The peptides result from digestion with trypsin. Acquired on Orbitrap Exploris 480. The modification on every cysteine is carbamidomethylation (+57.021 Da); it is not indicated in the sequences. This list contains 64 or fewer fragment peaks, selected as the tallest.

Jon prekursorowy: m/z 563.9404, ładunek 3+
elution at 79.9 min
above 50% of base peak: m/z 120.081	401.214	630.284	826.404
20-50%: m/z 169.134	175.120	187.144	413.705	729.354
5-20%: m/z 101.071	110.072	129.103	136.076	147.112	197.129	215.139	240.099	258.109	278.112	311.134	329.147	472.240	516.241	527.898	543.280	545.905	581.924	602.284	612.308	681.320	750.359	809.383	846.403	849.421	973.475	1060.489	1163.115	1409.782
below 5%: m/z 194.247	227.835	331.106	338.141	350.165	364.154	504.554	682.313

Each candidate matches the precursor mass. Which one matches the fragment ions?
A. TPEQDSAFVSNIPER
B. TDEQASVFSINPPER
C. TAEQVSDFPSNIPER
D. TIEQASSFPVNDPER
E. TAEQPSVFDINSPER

D

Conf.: almost certain, 99%
Assigned peaks: immonium Q 101.071, immonium F 120.081, y1 175.120, a2 187.144, b2-H2O 197.129, b2 215.139, int. EQ-H2O 240.099, int. EQ 258.109, int. EQA-H2O 311.134, int. EQA 329.147, y3 401.214, y7++ 413.705, b4 472.240, y4 516.241, b5 543.280, y5 630.284, y6 729.354, y7-NH3 809.383, y7 826.404, b8-H2O 846.403, y8 973.475